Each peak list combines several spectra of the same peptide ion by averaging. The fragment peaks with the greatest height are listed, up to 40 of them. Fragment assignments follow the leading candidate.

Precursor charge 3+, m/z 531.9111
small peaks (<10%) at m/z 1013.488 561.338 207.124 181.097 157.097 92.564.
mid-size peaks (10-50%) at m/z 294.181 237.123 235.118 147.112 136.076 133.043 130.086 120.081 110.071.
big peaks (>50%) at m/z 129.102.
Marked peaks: 110.071 [imm. H], 120.081 [imm. F], 129.102 [a2+], 130.086 [y1-NH3+], 133.043 [imm. C(cam)], 136.076 [imm. Y], 147.112 [y1+], 157.097 [b2+], 207.124 [PH-CO internal], 235.118 [PH internal], 294.181 [y2+], 561.338 [y5+], 1013.488 [y9+]
Peptide matches:
#1 GVTYC[+57.0215]PHCDGPLFK: 90%
PTMs: carbamidomethylation on C5; Molecular formula: C71H104N18O20S2; Monoisotopic mass: 1592.7116 Da; Residues whose order the peaks leave open: G1-V2, T3-C5, P6-D9, G10-L12

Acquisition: Species sampled: Escherichia coli. The method of fragmentation was HCD.